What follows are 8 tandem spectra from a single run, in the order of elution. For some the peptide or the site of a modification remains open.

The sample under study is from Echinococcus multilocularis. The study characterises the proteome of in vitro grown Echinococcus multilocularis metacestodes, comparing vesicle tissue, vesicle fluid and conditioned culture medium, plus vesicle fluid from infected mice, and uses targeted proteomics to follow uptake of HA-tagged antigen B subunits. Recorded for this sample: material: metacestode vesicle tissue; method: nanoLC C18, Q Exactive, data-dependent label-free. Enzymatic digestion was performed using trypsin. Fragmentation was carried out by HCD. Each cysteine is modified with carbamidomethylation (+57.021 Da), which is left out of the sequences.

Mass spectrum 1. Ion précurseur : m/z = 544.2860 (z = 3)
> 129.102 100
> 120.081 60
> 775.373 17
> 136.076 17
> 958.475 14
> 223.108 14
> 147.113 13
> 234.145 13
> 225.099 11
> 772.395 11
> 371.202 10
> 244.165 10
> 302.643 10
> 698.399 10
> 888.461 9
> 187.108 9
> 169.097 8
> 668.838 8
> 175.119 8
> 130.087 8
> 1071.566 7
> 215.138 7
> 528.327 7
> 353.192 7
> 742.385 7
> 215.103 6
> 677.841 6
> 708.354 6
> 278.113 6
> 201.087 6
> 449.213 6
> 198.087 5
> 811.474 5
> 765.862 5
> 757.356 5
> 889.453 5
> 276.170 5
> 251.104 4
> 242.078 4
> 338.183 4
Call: FKELSHLFQEHSK picked at isotope +1
Confidence: near certain
Mods: none
Chemical formula: C75H112N20O21
Source protein: arginine--tRNA ligase (EmuJ_000348100, A0A068XVN0)
Fragment ions: 147.113 [y_1]; 234.145 [y_2]; 371.202 [y_3]; 775.373 [y_6]; 888.461 [y_7]; 677.841 [y_11++]; 276.170 [b_2]; 742.385 [b_6]; 129.102 [y_1-H2O]; 130.087 [y_1-NH3]; 353.192 [y_3-H2O]; 757.356 [y_6-H2O]; 668.838 [y_11-H2O++]; 338.183 [int(LSH)]; 120.081 [immonium F]

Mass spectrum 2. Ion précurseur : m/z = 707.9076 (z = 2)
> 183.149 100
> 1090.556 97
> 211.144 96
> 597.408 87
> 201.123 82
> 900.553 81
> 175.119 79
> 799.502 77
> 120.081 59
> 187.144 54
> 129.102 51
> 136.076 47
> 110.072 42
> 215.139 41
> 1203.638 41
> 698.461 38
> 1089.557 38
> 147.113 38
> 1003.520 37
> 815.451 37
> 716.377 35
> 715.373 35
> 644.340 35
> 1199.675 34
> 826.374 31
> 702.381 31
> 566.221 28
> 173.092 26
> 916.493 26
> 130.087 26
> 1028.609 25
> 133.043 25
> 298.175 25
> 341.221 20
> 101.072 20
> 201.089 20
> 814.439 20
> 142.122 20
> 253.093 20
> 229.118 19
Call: ITGNQTTTPILVR picked at isotope +1
Confidence: near certain
Mods: none
Chemical formula: C61H108N18O20
Source protein: HECT-type E3 ubiquitin transferase (EmuJ_000717600, A0A068YBQ1)
Fragment ions: 175.119 [y_1]; 597.408 [y_5]; 698.461 [y_6]; 799.502 [y_7]; 900.553 [y_8]; 1028.609 [y_9]; 1199.675 [y_11]; 215.139 [b_2]; 341.221 [y_6-NH3++]; 187.144 [a_2]; 101.072 [immonium Q]

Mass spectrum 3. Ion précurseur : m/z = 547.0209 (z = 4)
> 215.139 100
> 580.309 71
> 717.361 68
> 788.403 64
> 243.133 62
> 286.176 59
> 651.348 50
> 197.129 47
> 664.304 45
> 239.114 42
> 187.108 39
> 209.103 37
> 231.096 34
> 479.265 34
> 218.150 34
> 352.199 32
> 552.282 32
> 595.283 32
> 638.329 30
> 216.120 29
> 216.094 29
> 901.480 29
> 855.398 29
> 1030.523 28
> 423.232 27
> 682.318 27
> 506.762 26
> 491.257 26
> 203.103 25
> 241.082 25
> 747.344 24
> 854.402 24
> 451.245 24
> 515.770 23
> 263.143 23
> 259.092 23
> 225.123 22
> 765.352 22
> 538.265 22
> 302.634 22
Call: LTHADGSTEEIELAHTFNAK picked at isotope +1
Confidence: near certain
Mods: none
Chemical formula: C94H146N26O34
Source protein: Aconitate hydratase, mitochondrial (EmuJ_000158800, A0A087VZY6)
Fragment ions: 218.150 [y_2]; 479.265 [y_4]; 580.309 [y_5]; 717.361 [y_6]; 788.403 [y_7]; 901.480 [y_8]; 451.245 [y_8++]; 1030.523 [y_9]; 515.770 [y_9++]; 215.139 [b_2]; 352.199 [b_3]; 423.232 [b_4]; 538.265 [b_5]; 595.283 [b_6]; 682.318 [b_7]; 506.762 [y_9-H2O++]; 197.129 [b_2-H2O]; 664.304 [b_7-H2O]; 765.352 [b_8-H2O]; 203.103 [int(TE-CO)]; 209.103 [int(HA)]; 225.123 [int(EI-H2O)]; 231.096 [int(TE)]; 239.114 [int(TH)]; 241.082 [int(EE-H2O)]; 243.133 [int(EI)]; 259.092 [int(EE)]

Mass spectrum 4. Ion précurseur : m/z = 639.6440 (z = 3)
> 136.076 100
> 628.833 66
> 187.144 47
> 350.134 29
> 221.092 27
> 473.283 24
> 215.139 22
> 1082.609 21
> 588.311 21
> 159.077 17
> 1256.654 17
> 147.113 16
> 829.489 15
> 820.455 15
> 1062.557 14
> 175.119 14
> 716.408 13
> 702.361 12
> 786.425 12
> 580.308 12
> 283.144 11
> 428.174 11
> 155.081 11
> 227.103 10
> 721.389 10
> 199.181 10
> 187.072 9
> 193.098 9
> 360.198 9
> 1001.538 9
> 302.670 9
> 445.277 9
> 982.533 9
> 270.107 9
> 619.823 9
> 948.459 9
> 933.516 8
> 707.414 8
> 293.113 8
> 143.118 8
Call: YGEYFPGTGDLKDIGAGR picked at isotope +1
Confidence: near certain
Mods: none
Chemical formula: C86H126N22O28
Fragment ions: 175.119 [y_1]; 360.198 [y_4]; 473.283 [y_5]; 588.311 [y_6]; 716.408 [y_7]; 829.489 [y_8]; 1001.538 [y_10]; 580.308 [y_12++]; 1256.654 [y_13]; 628.833 [y_13++]; 702.361 [y_14++]; 221.092 [b_2]; 350.134 [b_3]; 619.823 [y_13-H2O++]; 193.098 [a_2]; 155.081 [int(PG)]; 159.077 [int(GT)]; 187.072 [int(GE)]; 293.113 [int(EY)]; 136.076 [immonium Y]

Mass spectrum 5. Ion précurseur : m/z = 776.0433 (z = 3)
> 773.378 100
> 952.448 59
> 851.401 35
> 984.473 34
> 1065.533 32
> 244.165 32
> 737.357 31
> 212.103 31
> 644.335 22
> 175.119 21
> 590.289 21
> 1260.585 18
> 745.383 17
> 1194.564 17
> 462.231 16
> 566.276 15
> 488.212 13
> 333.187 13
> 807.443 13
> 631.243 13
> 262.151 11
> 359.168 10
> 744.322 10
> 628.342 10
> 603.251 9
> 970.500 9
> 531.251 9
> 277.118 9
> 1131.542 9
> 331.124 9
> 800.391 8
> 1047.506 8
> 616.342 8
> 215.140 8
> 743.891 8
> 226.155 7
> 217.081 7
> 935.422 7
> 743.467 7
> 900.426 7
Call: SRGETIEPNFELTNFQEASR picked at isotope +1
Confidence: near certain
Mods: none
Chemical formula: C99H153N29O36
Source protein: NEDD8-activating enzyme E1 regulatory subunit (EmuJ_000928200, A0A068YAQ6)
Fragment ions: 175.119 [y_1]; 262.151 [y_2]; 333.187 [y_3]; 462.231 [y_4]; 590.289 [y_5]; 737.357 [y_6]; 851.401 [y_7]; 952.448 [y_8]; 1065.533 [y_9]; 1194.564 [y_10]; 531.251 [b_5]; 644.335 [b_6]; 773.378 [b_7]; 984.473 [b_9]; 1131.542 [b_10]; 566.276 [b_10++]; 1260.585 [b_11]; 935.422 [y_8-NH3]; 616.342 [a_6]; 745.383 [a_7]; 212.103 [int(PN)]; 215.140 [int(TI)]; 277.118 [int(FE)]; 359.168 [int(PNF)]; 488.212 [int(EPNF)]

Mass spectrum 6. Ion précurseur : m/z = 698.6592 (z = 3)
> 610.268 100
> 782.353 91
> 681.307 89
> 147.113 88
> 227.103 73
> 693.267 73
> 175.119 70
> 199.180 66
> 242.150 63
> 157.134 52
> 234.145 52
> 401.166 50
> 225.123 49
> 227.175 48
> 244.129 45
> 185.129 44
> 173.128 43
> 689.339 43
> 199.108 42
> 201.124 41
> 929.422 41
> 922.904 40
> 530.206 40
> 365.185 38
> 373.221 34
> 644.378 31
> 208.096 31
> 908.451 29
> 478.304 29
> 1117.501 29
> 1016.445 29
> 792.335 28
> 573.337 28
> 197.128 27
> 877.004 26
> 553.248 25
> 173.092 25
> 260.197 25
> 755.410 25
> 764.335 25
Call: IAPSTDEYVTSFTAGGMMSK picked at isotope +1
Confidence: near certain
Mods: none
Chemical formula: C90H141N21O32S2
Source protein: ubiquitinyl hydrolase 1 (EmuJ_000314400, A0A068XTA0)
Fragment ions: 147.113 [y_1]; 234.145 [y_2]; 365.185 [y_3]; 553.248 [y_5]; 610.268 [y_6]; 681.307 [y_7]; 782.353 [y_8]; 929.422 [y_9]; 1016.445 [y_10]; 1117.501 [y_11]; 185.129 [b_2]; 157.134 [a_2]; 401.166 [int(PSTD)]; 530.206 [int(PSTDE)]

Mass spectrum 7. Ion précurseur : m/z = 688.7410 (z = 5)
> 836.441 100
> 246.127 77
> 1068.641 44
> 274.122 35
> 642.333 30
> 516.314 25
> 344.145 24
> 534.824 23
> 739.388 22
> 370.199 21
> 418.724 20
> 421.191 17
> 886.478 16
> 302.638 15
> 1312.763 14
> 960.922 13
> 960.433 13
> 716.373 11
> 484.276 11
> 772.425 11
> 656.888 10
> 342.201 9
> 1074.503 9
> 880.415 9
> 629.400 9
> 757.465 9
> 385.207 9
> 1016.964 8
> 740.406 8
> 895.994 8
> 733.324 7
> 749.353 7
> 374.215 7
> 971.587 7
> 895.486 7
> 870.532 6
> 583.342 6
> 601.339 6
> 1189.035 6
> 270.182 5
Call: LIDLDLCYVCHQRPEELKGFDPPPSPWR picked at isotope +2
Confidence: toss-up
Fragment ions: 642.333 [y_5]; 739.388 [y_6]; 370.199 [y_6++]; 836.441 [y_7]; 418.724 [y_7++]; 342.201 [b_3]; 344.145 [int(DLD)]

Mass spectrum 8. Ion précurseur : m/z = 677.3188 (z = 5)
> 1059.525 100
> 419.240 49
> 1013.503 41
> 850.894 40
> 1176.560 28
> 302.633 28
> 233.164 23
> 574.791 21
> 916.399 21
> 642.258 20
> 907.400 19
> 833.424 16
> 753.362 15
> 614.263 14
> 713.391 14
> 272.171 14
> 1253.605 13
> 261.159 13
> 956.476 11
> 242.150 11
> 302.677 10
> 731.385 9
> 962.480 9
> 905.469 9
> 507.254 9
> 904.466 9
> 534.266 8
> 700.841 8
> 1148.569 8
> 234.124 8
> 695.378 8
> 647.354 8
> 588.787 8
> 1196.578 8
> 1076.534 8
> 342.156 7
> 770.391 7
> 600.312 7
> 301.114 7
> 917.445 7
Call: FITHTLGGEGYLN[+0.9840]FMGNEFGHPEWLDFPR
Confidence: likely
Runners-up: FITHTLGGEGYLNFMGNEFGHPEWLDFPR picked at isotope +1 (long shot)
Source protein: 1,4-alpha-glucan branching enzyme (EmuJ_000239850, A0A087W1Q2)
Fragment ions, taking the likeliest candidate: 272.171 [y_2]; 419.240 [y_3]; 534.266 [y_4]; 647.354 [y_5]; 833.424 [y_6]; 962.480 [y_7]; 1059.525 [y_8]; 1196.578 [y_9]; 1253.605 [y_10]; 700.841 [y_11++]; 850.894 [y_14++]; 261.159 [b_2]; 600.312 [b_5]; 713.391 [b_6]; 956.476 [b_9]; 1013.503 [b_10]; 507.254 [b_10++]; 1176.560 [b_11]; 588.787 [b_11++]; 907.400 [y_15-H2O++]; 695.378 [b_6-H2O]; 233.164 [a_2]; 1148.569 [a_11]; 301.114 [int(GNE)]; 342.156 [int(FGH)]